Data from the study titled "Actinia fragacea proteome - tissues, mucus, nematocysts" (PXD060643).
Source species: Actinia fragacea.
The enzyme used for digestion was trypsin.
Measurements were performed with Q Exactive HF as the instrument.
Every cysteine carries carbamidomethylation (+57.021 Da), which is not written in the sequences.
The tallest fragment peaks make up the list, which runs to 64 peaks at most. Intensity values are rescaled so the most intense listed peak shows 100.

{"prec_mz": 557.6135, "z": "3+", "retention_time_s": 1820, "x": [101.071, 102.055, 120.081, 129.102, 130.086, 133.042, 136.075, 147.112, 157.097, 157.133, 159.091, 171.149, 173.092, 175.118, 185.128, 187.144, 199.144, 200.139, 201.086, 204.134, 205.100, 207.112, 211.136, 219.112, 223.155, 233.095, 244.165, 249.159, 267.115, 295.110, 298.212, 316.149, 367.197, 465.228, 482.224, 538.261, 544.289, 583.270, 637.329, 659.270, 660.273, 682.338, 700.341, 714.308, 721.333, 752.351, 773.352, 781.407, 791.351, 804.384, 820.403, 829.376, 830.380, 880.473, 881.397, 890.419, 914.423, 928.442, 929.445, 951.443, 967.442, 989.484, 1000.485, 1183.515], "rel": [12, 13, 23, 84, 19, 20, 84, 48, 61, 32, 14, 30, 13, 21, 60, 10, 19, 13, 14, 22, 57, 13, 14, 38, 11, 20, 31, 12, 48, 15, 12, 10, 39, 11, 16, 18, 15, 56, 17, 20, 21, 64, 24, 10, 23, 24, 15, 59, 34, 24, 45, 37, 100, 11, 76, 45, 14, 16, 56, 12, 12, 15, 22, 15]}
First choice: KVVGCSCVVVTDYGK (99%)
Mods: only the fixed ones; Chemical formula: C71H119N19O23S2; Mass error: +1.1 ppm; Matched intensity: 35%; Bonds covered: 9 of 14; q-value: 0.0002; Protein match: 40S ribosomal protein S12 (LOC116295914, A0A6P8HWH4); Measured neutral mass: 1669.819 Da; Residues whose order the peaks leave open: K1-C5, S6-C7
Annotated peaks: y1-H2O at 129.102, y1-NH3 at 130.086, imm(C(cam)) at 133.042, imm(Y) at 136.075, y1 at 147.112, y2 at 204.134, int(VVV) at 298.212, int(VTD) at 316.149, y3 at 367.197, y4 at 482.224, b5 at 544.289, y5 at 583.270, y6 at 682.338, y7 at 781.407, b7 at 791.351, y8 at 880.473, b8 at 890.419, b9 at 989.484